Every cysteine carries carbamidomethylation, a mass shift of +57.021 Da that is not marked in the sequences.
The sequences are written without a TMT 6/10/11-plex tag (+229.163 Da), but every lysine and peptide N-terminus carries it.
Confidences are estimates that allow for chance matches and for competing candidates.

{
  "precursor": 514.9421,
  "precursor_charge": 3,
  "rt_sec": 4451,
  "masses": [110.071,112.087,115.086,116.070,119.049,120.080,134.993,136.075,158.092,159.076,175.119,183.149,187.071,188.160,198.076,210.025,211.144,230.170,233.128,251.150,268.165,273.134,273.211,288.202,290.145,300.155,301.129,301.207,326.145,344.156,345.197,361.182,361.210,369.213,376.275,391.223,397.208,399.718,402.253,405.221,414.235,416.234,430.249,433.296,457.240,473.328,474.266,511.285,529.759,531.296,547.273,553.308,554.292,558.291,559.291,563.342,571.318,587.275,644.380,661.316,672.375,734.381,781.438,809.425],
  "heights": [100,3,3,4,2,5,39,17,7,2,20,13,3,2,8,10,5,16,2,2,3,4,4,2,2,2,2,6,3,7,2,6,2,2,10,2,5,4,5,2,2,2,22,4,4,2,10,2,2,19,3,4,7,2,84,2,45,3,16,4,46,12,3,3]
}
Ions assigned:
- 175.119: y1 +R
- 361.182: y3 +GE
- 474.266: y4 +L
- 571.318: y5 +P
- 734.381: y6 +Y
- 301.207: b1 +A
- 430.249: b2 +E
- 559.291: b3 +E
- 672.375: b4 +L
- 809.425: b5 +H
- 405.221: b5++
- 158.092: y1-NH3
- 344.156: y3-NH3
- 457.240: y4-NH3
- 553.308: y5-H2O
- 554.292: y5-NH3
- 273.211: a1
- 402.253: a2
- 531.296: a3
- 644.380: a4
- 781.438: a5
- 159.076: int. GE-CO
- 183.149: int. PL-CO
- 187.071: int. GE
- 211.144: int. PL
- 251.150: int. LH
- 268.165: int. PLG
- 273.134: int. HY-CO
- 300.155: int. LGE
- 301.129: int. HY
- 397.208: int. PLGE
- 110.071: immonium H
- 112.087: immonium R-NH3
- 136.075: immonium Y
- 230.170: tag ion
Ranked matches:
1. AEELHYPLGER [very high, 99%]
Modifications: only the fixed ones
Formula: C66[13C]4H108N17[15N]O21
Calculated mass: 1541.8041 Da
Bonds covered: 9 of 10
Protein's organism: Homo sapiens
Observed mass: 1541.804 Da

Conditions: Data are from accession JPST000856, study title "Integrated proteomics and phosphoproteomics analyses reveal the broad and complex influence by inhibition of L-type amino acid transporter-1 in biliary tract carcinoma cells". The sample derives from Homo sapiens. Conditions of this sample: strain: KKU-213; material: biliary tract cancer cells; extract: whole proteome. Cleaved with trypsin. Instrument used: Q Exactive.